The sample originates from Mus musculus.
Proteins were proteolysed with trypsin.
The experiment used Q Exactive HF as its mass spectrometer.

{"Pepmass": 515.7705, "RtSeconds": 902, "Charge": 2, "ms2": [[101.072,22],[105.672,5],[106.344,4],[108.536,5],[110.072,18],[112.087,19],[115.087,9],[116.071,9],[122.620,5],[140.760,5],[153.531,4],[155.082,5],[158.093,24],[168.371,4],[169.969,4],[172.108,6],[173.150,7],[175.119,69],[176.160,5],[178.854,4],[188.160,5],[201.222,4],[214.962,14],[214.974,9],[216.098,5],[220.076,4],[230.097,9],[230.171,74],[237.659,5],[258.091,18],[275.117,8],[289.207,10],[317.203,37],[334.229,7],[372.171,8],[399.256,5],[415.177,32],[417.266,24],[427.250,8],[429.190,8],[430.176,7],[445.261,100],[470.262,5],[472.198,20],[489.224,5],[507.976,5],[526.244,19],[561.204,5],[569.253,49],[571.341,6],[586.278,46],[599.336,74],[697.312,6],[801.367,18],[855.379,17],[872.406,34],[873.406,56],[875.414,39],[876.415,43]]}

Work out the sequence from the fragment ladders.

The 2+ precursor ion, m/z 515.7705, has neutral mass 1029.526 Da.

Beginning at water plus a proton (19.018), read the y ions from the C-terminus:
y1 175.119: +156.101 = R
y? 489.224: +314.105 = residues not identified by this step
y? 586.278: +97.054 = P
What remains between the final y ion and the whole peptide (MH+)? 444.26 = a gap (could be N + T, or Q + S, after taking off the terminal +229.16, in either order)

We read the b series from the N-terminus, starting from a proton (1.007):
b1 317.203: +316.196 = S with the terminal +229.16
b2 445.261: +128.058 = Q
b4 599.336: +154.075 = a gap (could be G + P, in either order)
From the final b ion to the full peptide (MH+, water subtracted): 413.19 = residues not identified by this step

b 599.336 plus y 489.224 differs from the neutral mass plus two protons by 57.02 = G
b 599.336 plus y 175.119 differs from the neutral mass plus two protons by 257.09 = a gap (could be C(+57.02) + P, or E + Q, in either order)

Together the steps give [TMT6plex]-SQPG<gap 257.09>R, with each open stretch written as its mass.

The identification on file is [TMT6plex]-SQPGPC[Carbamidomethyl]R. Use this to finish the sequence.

PC[Carbamidomethyl] weighs 257.083, for the gap of 257.09.
Total: 1029.523 Da calculated, 1029.526 Da from the precursor.

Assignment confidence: 98%
Marked peaks:
175.119,y1 +R
489.224,y4 +GPC[Carbamidomethyl]
586.278,y5 +P
317.203,b1 +[TMT6plex]-S
445.261,b2 +Q
599.336,b4 +PG
158.093,y1-NH3
415.177,y3-NH3
472.198,y4-NH3
569.253,y5-NH3
697.312,y6-NH3
427.250,b2-H2O
289.207,a1
417.266,a2
571.341,a4
155.082,PG internal
230.097,PC[Carbamidomethyl]-CO internal
258.091,PC[Carbamidomethyl] internal
101.072,imm. Q
112.087,imm. R-NH3
230.171,whole tag